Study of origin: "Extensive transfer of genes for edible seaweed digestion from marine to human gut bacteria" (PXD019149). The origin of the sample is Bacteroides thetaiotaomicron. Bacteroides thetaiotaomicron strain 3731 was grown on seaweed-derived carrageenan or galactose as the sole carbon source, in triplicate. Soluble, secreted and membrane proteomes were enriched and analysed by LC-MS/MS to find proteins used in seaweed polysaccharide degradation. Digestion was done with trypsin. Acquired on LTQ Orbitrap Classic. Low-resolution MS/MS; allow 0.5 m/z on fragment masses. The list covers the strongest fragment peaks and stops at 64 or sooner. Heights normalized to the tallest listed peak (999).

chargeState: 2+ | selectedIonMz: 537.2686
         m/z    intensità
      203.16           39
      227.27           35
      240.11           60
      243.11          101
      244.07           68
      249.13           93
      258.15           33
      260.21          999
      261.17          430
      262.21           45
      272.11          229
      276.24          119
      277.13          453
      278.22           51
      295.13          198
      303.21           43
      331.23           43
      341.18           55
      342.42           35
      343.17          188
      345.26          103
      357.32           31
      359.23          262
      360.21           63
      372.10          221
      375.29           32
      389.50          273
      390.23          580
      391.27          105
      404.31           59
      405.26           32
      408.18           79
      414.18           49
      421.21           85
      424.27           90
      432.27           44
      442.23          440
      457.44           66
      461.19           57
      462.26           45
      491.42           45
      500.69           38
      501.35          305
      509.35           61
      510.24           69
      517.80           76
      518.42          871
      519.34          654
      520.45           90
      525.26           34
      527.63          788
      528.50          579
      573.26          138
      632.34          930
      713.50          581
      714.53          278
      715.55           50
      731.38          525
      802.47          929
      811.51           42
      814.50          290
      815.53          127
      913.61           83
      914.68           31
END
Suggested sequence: DGVAVMPDAAK 99%
Modified residues: none
Chemical formula: C45H76N12O16S
Calculated mass: 1072.5223 Da
Error: +0.3 ppm
Bonds covered: 5 of 10
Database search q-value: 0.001
Peak labels: 272.11 = b3, 343.17 = b4, 404.31 = y4, 424.27 = b5-H2O, 442.23 = b5, 501.35 = y5, 573.26 = b6, 632.34 = y6, 731.38 = y7, 802.47 = y8